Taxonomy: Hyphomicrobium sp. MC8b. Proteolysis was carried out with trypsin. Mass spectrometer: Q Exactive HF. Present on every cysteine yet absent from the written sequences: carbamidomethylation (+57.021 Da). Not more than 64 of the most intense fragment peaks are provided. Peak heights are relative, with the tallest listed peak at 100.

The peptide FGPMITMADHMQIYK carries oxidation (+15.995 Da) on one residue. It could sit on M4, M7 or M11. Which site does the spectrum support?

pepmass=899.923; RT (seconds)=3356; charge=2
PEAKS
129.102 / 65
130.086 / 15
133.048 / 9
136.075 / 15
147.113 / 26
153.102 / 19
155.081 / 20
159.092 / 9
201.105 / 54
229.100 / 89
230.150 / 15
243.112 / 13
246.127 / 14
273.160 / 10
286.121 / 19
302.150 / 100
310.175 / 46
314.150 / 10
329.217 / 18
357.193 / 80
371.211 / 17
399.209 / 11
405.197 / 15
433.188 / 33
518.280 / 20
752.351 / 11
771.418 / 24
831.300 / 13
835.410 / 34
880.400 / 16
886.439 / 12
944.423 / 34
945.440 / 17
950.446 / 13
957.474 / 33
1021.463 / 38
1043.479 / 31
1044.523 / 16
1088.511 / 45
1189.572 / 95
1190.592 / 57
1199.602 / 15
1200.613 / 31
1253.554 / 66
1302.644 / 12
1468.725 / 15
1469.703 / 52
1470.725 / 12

The peptide is FGPMITMADHM(ox)QIYK; the site is M11. y6 at 835.410, y7 at 950.446 and y8 at 1021.463: consistent with M11, not with M7. Putting the modification on M11 matches y6 at 835.410, y8 at 1021.463 and y10 at 1253.554; putting it on M4 does not.

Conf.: 99%
Peak labels: 147.113 -> y1, 310.175 -> y2, 835.410 -> y6, 950.446 -> y7, 1021.463 -> y8, 1253.554 -> y10, 302.150 -> b3, 433.188 -> b4, 129.102 -> y1-18, 130.086 -> y1-17, 886.439 -> y7-64, 957.474 -> y8-64, 1088.511 -> y9-64, 1302.644 -> y11-64, 405.197 -> a4, 286.121 -> int. GPM, 136.075 -> Imm-Y